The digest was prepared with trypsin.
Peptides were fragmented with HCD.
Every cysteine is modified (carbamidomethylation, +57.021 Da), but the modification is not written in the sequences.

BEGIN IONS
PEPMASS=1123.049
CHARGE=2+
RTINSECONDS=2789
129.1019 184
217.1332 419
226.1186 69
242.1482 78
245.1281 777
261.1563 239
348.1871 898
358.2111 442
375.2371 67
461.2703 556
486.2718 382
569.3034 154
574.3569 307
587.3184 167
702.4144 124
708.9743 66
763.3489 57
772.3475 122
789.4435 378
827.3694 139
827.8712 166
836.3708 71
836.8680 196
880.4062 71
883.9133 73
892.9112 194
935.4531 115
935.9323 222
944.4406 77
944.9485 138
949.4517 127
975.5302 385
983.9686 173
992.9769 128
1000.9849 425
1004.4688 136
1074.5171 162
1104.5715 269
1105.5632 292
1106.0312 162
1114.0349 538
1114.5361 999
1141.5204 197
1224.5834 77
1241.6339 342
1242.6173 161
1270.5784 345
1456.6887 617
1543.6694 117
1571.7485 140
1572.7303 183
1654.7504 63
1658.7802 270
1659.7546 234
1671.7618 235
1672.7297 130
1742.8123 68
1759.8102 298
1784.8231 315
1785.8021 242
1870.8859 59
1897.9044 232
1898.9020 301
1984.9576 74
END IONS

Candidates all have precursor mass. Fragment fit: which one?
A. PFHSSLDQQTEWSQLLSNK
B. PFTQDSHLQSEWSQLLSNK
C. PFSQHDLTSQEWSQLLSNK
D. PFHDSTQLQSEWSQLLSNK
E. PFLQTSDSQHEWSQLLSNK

PFLQTSDSQHEWSQLLSNK (E). Per candidate, the matched b and y ions number 23 for A, 23 for B, 23 for C, 23 for D and 33 for E.

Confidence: 99%
Peaks accounted for:
m/z 261.1563: y2
m/z 348.1871: y3
m/z 461.2703: y4
m/z 574.3569: y5
m/z 702.4144: y6
m/z 789.4435: y7
m/z 975.5302: y8
m/z 1104.5715: y9
m/z 1241.6339: y10
m/z 1571.7485: y13
m/z 1658.7802: y14
m/z 1759.8102: y15
m/z 880.4062: y15(2+)
m/z 944.4406: y16(2+)
m/z 1000.9849: y17(2+)
m/z 1074.5171: y18(2+)
m/z 245.1281: b2
m/z 358.2111: b3
m/z 486.2718: b4
m/z 587.3184: b5
m/z 1004.4688: b9
m/z 1141.5204: b10
m/z 1270.5784: b11
m/z 1543.6694: b13
m/z 772.3475: b13(2+)
m/z 1671.7618: b14
m/z 836.3708: b14(2+)
m/z 1784.8231: b15
m/z 892.9112: b15(2+)
m/z 1897.9044: b16
m/z 949.4517: b16(2+)
m/z 1984.9576: b17
m/z 992.9769: b17(2+)
m/z 129.1019: y1-H2O
m/z 1224.5834: y10-NH3
m/z 1742.8123: y15-NH3
m/z 1870.8859: y16-NH3
m/z 935.4531: y16-H2O(2+)
m/z 935.9323: y16-NH3(2+)
m/z 569.3034: b5-H2O
m/z 763.3489: b13-H2O(2+)
m/z 827.3694: b14-H2O(2+)
m/z 827.8712: b14-NH3(2+)
m/z 883.9133: b15-H2O(2+)
m/z 983.9686: b17-H2O(2+)
m/z 217.1332: a2
m/z 1114.0349: prec-H2O(2+)
m/z 1114.5361: prec-NH3(2+)
m/z 242.1482: int(LQ)
m/z 944.9485: y16(2+) iso1
m/z 1898.9020: b16 iso1